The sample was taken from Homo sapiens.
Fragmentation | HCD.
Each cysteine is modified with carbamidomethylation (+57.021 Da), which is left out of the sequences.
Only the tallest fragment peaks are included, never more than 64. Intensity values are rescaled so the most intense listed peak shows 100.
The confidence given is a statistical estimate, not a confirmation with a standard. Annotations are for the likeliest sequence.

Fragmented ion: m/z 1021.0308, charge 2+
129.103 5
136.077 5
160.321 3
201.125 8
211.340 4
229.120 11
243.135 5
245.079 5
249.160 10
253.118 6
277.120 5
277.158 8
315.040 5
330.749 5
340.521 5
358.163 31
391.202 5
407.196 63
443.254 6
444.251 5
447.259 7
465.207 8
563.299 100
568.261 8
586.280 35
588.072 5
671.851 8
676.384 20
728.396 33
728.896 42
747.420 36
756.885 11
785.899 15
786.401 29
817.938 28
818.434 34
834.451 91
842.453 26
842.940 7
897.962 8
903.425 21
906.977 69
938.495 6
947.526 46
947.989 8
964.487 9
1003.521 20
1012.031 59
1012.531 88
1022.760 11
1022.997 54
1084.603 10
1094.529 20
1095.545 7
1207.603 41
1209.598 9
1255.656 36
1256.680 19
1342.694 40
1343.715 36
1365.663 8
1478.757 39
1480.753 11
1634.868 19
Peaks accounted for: 201.125 -> a2+, 229.120 -> b2+, 243.135 -> int(EL), 245.079 -> int(DE), 253.118 -> y2+, 358.163 -> b3+, 407.196 -> y4+, 563.299 -> y5+, 568.261 -> b5-H2O+, 586.280 -> b5+, 671.851 -> y13++, 676.384 -> y6+, 728.396 -> y14++, 728.896 -> y14++ isotope, 747.420 -> y7+, 785.899 -> y15++, 786.401 -> b7+, 817.938 -> b15++, 818.434 -> b15++ isotope, 834.451 -> y8+, 842.453 -> y16++, 897.962 -> y17-H2O++, 906.977 -> y17++, 938.495 -> b18++, 947.526 -> y9+, 964.487 -> y18++, 1012.031 -> p-H2O++, 1012.531 -> p-NH3++, 1084.603 -> y10+, 1094.529 -> b10+, 1207.603 -> b11+, 1255.656 -> y12+, 1342.694 -> y13+, 1365.663 -> b13+, 1478.757 -> b14+, 1634.868 -> b15+
Call: LDELDLSGNHLSAIRPGSF
Posterior probability: 0.99
Lower-ranked matches: -
Modified residues: none | Molecular formula: C89H141N25O30 | Calculated monoisotopic mass: 2040.0276 Da | Explained intensity: 79% | Cleavages seen: 16 of 18 | From protein: Leucine-rich repeat-containing protein 4C (LRRC4C, Q9HCJ2) | Organism: Homo sapiens | Order taken from the database: G8-N9, P16-G17